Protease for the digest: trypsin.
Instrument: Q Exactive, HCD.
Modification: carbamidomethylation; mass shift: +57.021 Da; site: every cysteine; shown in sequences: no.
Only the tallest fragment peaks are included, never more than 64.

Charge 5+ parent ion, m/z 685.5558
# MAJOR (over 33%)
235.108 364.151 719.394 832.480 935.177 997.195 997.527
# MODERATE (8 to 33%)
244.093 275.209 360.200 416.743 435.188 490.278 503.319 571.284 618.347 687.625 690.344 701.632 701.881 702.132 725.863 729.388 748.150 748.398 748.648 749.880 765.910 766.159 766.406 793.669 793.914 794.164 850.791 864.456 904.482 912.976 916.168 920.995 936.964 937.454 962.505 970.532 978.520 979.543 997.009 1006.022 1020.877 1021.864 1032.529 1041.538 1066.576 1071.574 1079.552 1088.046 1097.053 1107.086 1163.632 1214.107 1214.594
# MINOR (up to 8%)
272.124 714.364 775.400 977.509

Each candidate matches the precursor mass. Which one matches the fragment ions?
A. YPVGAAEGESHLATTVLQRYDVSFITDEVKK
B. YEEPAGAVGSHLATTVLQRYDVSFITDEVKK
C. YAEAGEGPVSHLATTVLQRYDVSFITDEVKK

(C)
The number of matched b and y ions is 18 for A, 18 for B and 24 for C.

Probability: 99%
What each peak is: 235.11 b2, 244.09 internal-GEG, 272.12 internal-AEA, 275.21 y2, 360.20 y6++, 364.15 b3, 416.74 y7++, 435.19 b4, 490.28 y8++, 503.32 y4, 618.35 y5, 719.39 y6, 832.48 y7, 850.79 y22+++, 864.46 y14++, 916.17 y24+++, 921.00 y15++, 935.18 y25+++, 970.53 y16++, 979.54 y8, 997.20 y27+++, 997.53 y27+++ M+1, 1020.88 y28+++, 1066.58 y9, 1071.57 y18++, 1107.09 y19++, 1163.63 y20++, 1214.11 b23-H2O++, 1214.59 b23-NH3++